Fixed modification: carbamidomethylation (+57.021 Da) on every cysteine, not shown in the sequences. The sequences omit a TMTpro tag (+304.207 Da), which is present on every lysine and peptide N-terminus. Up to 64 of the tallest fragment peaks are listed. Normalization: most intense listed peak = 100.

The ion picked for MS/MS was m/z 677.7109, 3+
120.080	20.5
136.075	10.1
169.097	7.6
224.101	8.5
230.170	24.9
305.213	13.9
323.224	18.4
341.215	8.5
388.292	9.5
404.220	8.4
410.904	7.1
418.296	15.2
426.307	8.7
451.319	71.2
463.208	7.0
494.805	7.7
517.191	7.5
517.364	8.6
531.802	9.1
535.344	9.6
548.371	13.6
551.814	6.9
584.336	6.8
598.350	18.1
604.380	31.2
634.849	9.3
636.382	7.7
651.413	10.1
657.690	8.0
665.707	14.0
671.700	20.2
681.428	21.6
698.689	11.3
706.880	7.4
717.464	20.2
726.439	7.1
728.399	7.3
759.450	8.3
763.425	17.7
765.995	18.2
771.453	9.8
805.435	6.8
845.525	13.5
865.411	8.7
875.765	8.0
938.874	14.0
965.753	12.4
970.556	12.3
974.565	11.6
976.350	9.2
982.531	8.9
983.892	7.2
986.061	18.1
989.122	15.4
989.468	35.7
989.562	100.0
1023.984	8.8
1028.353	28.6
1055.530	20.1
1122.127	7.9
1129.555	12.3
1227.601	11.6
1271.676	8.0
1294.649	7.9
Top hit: LWIQEGPSAFM(+15.99)K (0.99)
Formula: C82[13C]14H149N17[15N]4O24S
Explained intensity: 29%
Bonds covered: 7 of 11
Fragment matches: 120.080: F immonium, 305.213: whole tag, 418.296: b1, 451.319: y1, 598.350: y2, 604.380: b2, 671.700: precursor-H2O 3+, 681.428: y3-CH4SO, 717.464: b3, 728.399: y3-NH3, 845.525: b4, 974.565: b5, 982.531: y6-H2O

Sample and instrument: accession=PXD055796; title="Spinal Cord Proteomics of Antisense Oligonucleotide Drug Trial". In terms of species, the sample is from Homo sapiens. Digest: trypsin. Acquired on Orbitrap Astral with HCD.